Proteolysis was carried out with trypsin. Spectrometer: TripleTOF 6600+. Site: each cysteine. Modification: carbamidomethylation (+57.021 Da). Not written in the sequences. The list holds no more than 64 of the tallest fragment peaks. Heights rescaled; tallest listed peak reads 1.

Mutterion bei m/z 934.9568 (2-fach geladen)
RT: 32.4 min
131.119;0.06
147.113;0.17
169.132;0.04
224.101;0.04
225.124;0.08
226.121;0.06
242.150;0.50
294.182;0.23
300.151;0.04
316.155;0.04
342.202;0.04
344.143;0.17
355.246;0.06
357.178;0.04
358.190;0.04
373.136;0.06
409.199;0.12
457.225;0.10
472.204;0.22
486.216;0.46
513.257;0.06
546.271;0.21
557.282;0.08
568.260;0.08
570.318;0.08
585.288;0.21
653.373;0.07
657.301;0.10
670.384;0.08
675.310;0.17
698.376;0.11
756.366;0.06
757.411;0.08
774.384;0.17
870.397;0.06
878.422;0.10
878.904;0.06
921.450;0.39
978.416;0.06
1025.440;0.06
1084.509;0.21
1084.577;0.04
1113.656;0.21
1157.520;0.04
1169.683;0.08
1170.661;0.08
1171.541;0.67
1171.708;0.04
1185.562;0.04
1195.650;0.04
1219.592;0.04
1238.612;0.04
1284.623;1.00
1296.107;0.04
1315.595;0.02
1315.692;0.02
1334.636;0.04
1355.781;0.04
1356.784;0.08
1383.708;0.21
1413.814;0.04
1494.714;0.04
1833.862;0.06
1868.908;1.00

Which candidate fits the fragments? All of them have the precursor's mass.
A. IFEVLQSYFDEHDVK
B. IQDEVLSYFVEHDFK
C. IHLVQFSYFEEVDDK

Select B (IQDEVLSYFVEHDFK). Matched fragment ions of the b and y series: 2 for A, 16 for B and 2 for C.

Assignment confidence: very high
Peak identities: y1 (147.113) | b2-NH3 (225.124) | b2 (242.150) | y2 (294.182) | int EVL (342.202) | int DEV (344.143) | b3 (357.178) | int QDE (373.136) | int QDEV (472.204) | b4 (486.216) | y4 (546.271) | b5-NH3 (568.260) | b5 (585.288) | y5-H2O (657.301) | y5 (675.310) | b6 (698.376) | y6-H2O (756.366) | y6 (774.384) | y14++ (878.422) | y7 (921.450) | y8 (1084.509) | y9 (1171.541) | y10 (1284.623) | y11 (1383.708) | y12-H2O (1494.714) | precursor (1868.908)